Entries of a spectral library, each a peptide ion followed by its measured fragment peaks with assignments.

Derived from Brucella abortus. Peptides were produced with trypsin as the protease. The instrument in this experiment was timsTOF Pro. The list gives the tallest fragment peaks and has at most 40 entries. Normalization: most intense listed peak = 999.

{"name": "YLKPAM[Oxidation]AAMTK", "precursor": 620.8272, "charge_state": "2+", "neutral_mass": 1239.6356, "m_z": [836.400, 1240.643, 964.498, 772.404, 900.498, 818.394, 405.253, 589.249, 249.159, 739.345, 668.310, 558.291, 473.756, 675.349, 967.507, 525.249, 394.214, 379.203, 863.464, 755.394, 450.750, 303.208, 316.134, 437.244, 545.314, 717.336, 419.215, 544.297, 588.830, 613.323, 587.828, 442.238, 501.289, 304.218, 572.309, 746.382, 505.253, 507.302, 564.840, 589.822], "rel": [999, 813, 703, 611, 196, 149, 102, 93, 92, 91, 81, 77, 73, 68, 63, 60, 58, 53, 53, 50, 48, 47, 46, 45, 45, 44, 42, 42, 42, 42, 40, 39, 39, 38, 37, 37, 36, 36, 36, 36], "annotation": ["y8", "precursor", "y9", "y8-CH4SO", "y9-CH4SO", "y8-H2O", "b3", "internal PAM[Oxidation]AAM", "a2", "y7", "y6", "", "", "y7-CH4SO", "", "", "", "y3", "", "", "", "", "internal PAM[Oxidation]", "", "", "", "", "", "precursor-CH4SO++", "", "", "", "", "", "", "", "", "", "", ""]}
Reliability: probable, 90%
Other contenders: YLKPAMAAM[Oxidation]TK (outside chance, 10%)

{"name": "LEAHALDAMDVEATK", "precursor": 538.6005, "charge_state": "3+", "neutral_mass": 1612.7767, "m_z": [662.336, 821.418, 448.242, 522.269, 793.370, 547.310, 751.387, 319.198, 750.384, 686.835, 635.352, 451.231, 793.417, 430.230, 750.378, 708.333, 953.458, 508.255, 395.203, 397.211, 398.029, 533.263, 579.751, 489.240, 302.137, 321.195, 454.129, 649.352, 433.131, 567.252, 619.285, 534.240, 280.141, 394.697, 750.797, 617.337, 625.310, 394.115, 381.192, 558.782], "rel": [999, 767, 570, 323, 307, 243, 227, 220, 209, 192, 190, 151, 122, 120, 98, 97, 93, 92, 91, 91, 88, 86, 86, 85, 84, 84, 84, 84, 82, 81, 81, 80, 77, 75, 74, 73, 73, 71, 69, 69], "annotation": ["y6", "b8", "y4", "b5", "y7", "y5", "", "y3", "", "", "b6", "b4", "a8", "y4-H2O", "b7", "", "", "", "", "", "", "", "", "", "internal EAT", "", "", "", "", "", "", "b10++", "internal AHA", "", "", "b6-H2O", "", "", "", ""]}
Reliability: secure, 99%